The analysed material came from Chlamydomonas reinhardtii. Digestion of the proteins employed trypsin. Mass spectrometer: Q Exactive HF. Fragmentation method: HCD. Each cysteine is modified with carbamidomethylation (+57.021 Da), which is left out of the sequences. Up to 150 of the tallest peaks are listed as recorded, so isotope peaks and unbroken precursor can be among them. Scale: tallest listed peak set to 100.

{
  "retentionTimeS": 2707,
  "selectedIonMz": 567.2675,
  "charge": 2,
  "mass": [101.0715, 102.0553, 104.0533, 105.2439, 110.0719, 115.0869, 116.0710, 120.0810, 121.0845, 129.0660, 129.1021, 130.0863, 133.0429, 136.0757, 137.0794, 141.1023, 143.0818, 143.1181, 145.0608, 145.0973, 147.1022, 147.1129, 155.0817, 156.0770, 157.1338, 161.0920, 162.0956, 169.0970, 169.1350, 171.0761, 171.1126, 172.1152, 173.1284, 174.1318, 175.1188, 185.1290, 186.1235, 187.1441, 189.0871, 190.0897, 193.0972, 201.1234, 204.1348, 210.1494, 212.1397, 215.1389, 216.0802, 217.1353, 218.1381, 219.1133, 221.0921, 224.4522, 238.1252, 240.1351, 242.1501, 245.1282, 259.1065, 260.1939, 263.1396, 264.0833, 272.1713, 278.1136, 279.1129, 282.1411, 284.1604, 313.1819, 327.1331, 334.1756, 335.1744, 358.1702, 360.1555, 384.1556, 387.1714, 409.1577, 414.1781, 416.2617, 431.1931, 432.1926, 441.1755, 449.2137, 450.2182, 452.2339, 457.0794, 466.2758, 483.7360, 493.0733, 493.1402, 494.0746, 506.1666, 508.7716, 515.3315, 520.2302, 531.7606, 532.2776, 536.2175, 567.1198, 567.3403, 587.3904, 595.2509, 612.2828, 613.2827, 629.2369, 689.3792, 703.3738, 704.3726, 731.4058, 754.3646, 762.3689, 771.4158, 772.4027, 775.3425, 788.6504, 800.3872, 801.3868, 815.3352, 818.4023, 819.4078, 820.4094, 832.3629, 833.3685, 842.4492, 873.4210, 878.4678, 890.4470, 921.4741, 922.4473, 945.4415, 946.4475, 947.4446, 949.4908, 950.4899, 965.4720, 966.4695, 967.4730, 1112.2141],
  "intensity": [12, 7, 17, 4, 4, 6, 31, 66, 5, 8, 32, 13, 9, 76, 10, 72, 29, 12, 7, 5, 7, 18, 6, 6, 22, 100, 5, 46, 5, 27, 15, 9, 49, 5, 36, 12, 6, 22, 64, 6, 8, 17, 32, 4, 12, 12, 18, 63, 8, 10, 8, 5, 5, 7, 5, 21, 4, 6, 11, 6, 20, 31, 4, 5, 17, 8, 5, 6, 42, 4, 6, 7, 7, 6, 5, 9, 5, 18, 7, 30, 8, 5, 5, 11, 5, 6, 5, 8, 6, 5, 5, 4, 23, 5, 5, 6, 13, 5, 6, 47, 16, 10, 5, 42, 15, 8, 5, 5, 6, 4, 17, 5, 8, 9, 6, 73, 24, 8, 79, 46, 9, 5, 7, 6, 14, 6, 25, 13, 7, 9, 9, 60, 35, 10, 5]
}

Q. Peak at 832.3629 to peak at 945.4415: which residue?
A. Peak-to-peak difference 113.0786; matches leucine or isoleucine (L/I), residue mass 113.0841.

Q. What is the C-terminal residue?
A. Lysine [K].

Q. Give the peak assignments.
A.
mz,ion
147.1129,y1
204.1348,y2
335.1744,y3
449.2137,y4
612.2828,y5
775.3425,y6
832.3629,y7
945.4415,y8
189.0871,b2
129.1021,y1-H2O
130.0863,y1-NH3
186.1235,y2-H2O
432.1926,y4-NH3
595.2509,y5-NH3
815.3352,y7-NH3
171.0761,b2-H2O
284.1604,b3-H2O
161.0920,a2
334.1756,internal LGY
384.1556,internal GYY
441.1755,internal YYN
104.0533,Imm-M
136.0757,Imm-Y
137.0794,Imm-Y isotope
162.0956,a2 isotope
190.0897,b2 isotope
450.2182,y4 isotope
613.2827,y5 isotope
833.3685,y7 isotope
946.4475,y8 isotope
947.4446,y8 2nd isotope

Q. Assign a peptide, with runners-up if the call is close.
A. {"TSLGYYNMGK": "99%"}

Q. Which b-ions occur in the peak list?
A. b2.

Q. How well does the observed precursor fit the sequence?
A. Against the calculated m/z of 567.2684, the error is -1.6 ppm.

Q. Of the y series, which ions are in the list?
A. y1, y2, y3, y4, y5, y6, y7 and y8.